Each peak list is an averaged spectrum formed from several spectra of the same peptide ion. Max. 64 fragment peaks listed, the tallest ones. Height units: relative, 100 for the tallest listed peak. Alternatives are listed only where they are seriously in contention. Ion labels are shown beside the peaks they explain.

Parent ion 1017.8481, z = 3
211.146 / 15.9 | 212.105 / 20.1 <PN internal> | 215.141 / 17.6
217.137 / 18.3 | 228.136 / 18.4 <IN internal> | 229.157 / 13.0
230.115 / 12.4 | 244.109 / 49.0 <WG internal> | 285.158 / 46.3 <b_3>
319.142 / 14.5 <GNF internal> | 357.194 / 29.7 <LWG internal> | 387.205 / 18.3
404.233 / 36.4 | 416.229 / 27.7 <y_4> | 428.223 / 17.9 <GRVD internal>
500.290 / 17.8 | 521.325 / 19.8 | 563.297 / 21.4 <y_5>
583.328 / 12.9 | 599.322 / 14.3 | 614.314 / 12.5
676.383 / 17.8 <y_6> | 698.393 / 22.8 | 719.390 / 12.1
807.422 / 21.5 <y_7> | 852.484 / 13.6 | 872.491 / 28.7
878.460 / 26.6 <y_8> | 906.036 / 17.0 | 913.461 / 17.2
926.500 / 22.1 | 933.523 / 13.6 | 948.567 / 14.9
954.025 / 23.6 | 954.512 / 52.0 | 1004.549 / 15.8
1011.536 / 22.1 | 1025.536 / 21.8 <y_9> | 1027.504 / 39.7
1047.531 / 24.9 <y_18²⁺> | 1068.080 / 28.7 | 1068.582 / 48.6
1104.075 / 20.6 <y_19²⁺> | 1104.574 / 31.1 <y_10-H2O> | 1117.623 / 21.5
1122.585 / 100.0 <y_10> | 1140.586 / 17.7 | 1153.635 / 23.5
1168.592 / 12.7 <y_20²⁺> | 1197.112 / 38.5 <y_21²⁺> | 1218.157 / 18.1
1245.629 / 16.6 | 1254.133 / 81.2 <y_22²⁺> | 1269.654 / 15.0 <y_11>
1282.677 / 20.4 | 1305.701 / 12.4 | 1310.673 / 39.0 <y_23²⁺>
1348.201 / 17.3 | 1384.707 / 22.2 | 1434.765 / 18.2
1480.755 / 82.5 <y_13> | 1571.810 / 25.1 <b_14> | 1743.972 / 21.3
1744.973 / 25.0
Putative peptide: LGNFINGELWGRVDPNFPFAMLFPGSR
How sure: very high
Modifications: none; Elemental formula: C143H207N37O36S; Monoisotopic mass: 3050.5225 Da; From protein: Phosphatidylglycerol--prolipoprotein diacylglyceryl transferase (lgt, P60955); Location: 144-170; Organism: Escherichia coli

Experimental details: Source species: Escherichia coli. Fragmented using HCD.